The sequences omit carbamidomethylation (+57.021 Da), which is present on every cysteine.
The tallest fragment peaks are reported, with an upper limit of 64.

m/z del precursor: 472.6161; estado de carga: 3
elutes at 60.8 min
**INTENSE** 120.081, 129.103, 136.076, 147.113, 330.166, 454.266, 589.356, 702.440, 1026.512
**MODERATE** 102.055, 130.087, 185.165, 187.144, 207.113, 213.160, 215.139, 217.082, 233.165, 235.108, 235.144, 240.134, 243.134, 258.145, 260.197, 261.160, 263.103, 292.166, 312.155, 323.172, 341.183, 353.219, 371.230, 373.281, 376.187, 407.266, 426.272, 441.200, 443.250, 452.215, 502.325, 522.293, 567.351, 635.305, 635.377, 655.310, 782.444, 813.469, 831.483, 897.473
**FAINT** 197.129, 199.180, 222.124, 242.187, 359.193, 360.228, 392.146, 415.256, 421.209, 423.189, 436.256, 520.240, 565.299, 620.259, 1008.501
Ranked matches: {"EKTILELSELIK": 0.99}
Chemical formula: C64H114N14O21
Precursor error: -1.3 ppm
Intensity explained: 48%
Bonds covered: 9 of 11
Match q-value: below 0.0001
Measured neutral mass: 1414.826 Da
Stretches of unproven order: E1-K2
What each peak is: y1 (147.113), y2 (260.197), y3 (373.281), y3^2 (187.144), y4 (502.325), y5 (589.356), y6 (702.440), y7 (831.483), b2 (258.145), b3 (359.193), y1-H2O (129.103), y1-NH3 (130.087), y2-H2O (242.187), y7-H2O (813.469), b2-H2O (240.134), b3-H2O (341.183), b4-H2O (454.266), b5-H2O (567.351), a1 (102.055), internal ELS-H2O (312.155), internal ELS (330.166), internal LELS (443.250)
Looks chimeric with: VYKEDFLDFIK/3 at m/z 472.92, with y3 (407.266), y4 (522.293), b5 (635.305), y5 (635.377), y6 (782.444), y7 (897.473), y8 (1026.512)

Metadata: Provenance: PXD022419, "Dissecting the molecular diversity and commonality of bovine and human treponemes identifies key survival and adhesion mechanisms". For digestion, trypsin was used. Acquisition was done on Q Exactive.